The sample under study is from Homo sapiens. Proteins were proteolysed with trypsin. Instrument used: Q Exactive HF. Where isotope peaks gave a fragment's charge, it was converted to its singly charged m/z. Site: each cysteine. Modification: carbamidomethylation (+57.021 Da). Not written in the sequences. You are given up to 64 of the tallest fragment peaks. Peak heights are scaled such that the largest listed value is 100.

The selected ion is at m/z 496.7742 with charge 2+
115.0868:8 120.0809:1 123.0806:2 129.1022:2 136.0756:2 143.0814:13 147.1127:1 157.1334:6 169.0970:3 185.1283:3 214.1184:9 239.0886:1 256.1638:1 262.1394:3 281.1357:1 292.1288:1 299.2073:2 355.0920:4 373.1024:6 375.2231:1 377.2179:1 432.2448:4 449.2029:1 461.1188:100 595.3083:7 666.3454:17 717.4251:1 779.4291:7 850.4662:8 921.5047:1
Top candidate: AAAIAYGLDK
Estimated confidence: likely, 75%
Runners-up: AAALAYGLDK, long shot, 25%
Leucine and isoleucine cannot be told apart here.
Neutral mass: 991.534 Da
Ions assigned, assuming the first:
ion	m/z
a2+	115.0868
y1-H2O+	129.1022
imm(Y)	136.0756
b2+	143.0814
y1+	147.1127
b3+	214.1184
int(AAI)	256.1638
y2+	262.1394
int(AYG)	292.1288
y3+	375.2231
y4+	432.2448
int(YGLD)	449.2029
y5+	595.3083
y6+	666.3454
y7+	779.4291
y8+	850.4662
y9+	921.5047